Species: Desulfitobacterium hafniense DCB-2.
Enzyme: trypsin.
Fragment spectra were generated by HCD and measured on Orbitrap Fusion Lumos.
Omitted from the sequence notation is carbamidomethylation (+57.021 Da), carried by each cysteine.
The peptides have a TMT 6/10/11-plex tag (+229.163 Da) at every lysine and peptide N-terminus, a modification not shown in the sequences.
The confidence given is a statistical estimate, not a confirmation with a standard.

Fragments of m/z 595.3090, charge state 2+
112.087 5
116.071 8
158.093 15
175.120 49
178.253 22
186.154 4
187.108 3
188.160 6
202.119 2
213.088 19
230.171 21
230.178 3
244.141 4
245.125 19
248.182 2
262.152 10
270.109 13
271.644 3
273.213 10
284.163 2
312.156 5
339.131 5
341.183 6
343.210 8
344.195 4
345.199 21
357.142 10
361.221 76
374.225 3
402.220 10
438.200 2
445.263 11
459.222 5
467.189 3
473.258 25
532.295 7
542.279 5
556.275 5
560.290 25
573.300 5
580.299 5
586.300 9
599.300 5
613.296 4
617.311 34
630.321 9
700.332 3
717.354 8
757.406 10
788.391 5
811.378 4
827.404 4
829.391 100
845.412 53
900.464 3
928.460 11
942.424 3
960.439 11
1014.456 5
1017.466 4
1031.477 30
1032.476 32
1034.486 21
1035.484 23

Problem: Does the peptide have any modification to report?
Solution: No, there is none to report.

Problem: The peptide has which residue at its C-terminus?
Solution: R, that is, arginine.

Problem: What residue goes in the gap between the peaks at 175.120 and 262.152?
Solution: It works out to 87.032, which fits serine (S) (residue mass 87.032).

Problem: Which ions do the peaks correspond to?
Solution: {"175.120": "y1", "262.152": "y2", "361.221": "y3", "573.300": "y5", "630.321": "y6", "717.354": "y7", "788.391": "y8", "845.412": "y9", "345.199": "b1", "402.220": "b2", "473.258": "b3", "560.290": "b4", "617.311": "b5", "829.391": "b7", "928.460": "b8", "158.093": "y1-17", "244.141": "y2-18", "245.125": "y2-17", "343.210": "y3-18", "344.195": "y3-17", "459.222": "y4-17", "556.275": "y5-17", "613.296": "y6-17", "700.332": "y7-17", "827.404": "y9-18", "542.279": "b4-18", "599.300": "b5-18", "811.378": "b7-18", "374.225": "a2", "445.263": "a3", "532.295": "a4", "900.464": "a8", "586.300": "precursor-18^2", "187.108": "int. VS", "213.088": "int. PD", "270.109": "int. GPD", "312.156": "int. PDV", "357.142": "int. SGPD", "112.087": "Imm-R-17", "230.171": "tag ion"}

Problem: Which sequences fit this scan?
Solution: {"DGASGPDVSR": "almost certain"}

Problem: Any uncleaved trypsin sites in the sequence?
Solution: The peptide contains none.

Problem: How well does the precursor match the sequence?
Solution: Expected m/z 595.3042; deviation +8.1 ppm.

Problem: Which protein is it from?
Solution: ATP-dependent protease ATPase subunit HslU (hslU, B8FRG8), residues 279 to 288.

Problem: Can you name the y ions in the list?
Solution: y1, y2, y3, y5, y6, y7, y8 and y9.